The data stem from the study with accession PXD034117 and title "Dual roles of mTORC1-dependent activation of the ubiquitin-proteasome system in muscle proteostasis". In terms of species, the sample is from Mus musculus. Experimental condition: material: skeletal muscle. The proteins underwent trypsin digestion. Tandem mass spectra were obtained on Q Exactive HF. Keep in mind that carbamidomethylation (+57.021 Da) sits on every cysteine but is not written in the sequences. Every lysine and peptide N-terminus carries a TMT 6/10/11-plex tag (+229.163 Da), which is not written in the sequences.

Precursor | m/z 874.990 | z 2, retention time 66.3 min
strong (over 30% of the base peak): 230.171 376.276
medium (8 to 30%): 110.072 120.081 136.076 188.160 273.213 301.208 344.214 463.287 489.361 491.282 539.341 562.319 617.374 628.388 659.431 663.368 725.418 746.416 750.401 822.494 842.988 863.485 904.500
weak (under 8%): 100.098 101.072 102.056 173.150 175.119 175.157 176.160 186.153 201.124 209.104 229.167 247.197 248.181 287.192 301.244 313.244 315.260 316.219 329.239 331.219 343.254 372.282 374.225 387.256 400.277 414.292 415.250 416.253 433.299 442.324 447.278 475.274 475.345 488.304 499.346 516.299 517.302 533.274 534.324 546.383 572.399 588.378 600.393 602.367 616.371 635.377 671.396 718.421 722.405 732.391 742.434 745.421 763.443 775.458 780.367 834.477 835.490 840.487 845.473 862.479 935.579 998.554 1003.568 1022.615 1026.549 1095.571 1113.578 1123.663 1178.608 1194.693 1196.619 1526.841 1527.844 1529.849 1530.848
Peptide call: NFATSLYSM(+15.99)IK, near certain
Chemical formula: C74[13C]8H131N15[15N]2O22S | Intensity explained: 55% | Backbone bonds with an ion: 10 of 10 | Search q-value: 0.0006 | Protein's organism: Mus musculus | Stretches of unproven order: none
Explained peaks:
230.171 whole tag
376.276 y1
344.214 b1
491.282 b2
750.401 b5
842.988 precursor-CH4SO++
463.287 a2
120.081 F immonium
136.076 Y immonium
562.319 b3
863.485 b6
659.431 y4-CH4SO
663.368 b4
489.361 y2
822.494 y5-CH4SO
845.473 b6-H2O
732.391 b5-H2O
572.399 y3-CH4SO
1026.549 b7
316.219 a1
835.490 a6
1022.615 y7-CH4SO
1113.578 b8
722.405 a5
534.324 a3
1123.663 y8-CH4SO
935.579 y6-CH4SO
635.377 a4
1194.693 y9-CH4SO
1095.571 b8-H2O
998.554 a7
1196.619 b9-CH4SO